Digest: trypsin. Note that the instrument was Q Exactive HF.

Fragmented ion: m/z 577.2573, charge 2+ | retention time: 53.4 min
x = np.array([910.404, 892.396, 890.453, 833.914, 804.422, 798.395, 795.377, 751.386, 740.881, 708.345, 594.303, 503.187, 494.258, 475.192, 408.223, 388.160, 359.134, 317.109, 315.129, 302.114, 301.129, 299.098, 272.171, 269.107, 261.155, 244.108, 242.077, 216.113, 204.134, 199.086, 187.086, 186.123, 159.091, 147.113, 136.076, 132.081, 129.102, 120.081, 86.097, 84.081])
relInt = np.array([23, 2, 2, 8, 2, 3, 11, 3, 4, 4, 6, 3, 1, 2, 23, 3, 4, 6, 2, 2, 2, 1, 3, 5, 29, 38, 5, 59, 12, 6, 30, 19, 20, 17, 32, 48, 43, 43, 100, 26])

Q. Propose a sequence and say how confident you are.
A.
  GWDSNWFGGK (high)

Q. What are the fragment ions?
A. 216.113 [a2] | 120.081 [immonium F] | 129.102 [y1-H2O] | 244.108 [b2] | 261.155 [y3] | 84.081 [immonium K-NH3] | 408.223 [y4] | 910.404 [y8] | 159.091 [immonium W] | 186.123 [y2-H2O] | 147.113 [y1] | 204.134 [y2] | 795.377 [y7] | 317.109 [int(DSN)] | 594.303 [y5] | 359.134 [b3] | 708.345 [y6] | 503.187 [int(WDSN)] | 388.160 [int(SNW)] | 892.396 [y8-H2O] | 302.114 [int(WD)] | 301.129 [int(NW)] | 299.098 [int(DSN-H2O)]

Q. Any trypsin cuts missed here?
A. None were missed.

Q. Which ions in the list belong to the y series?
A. y1, y2, y3, y4, y5, y6, y7 and y8.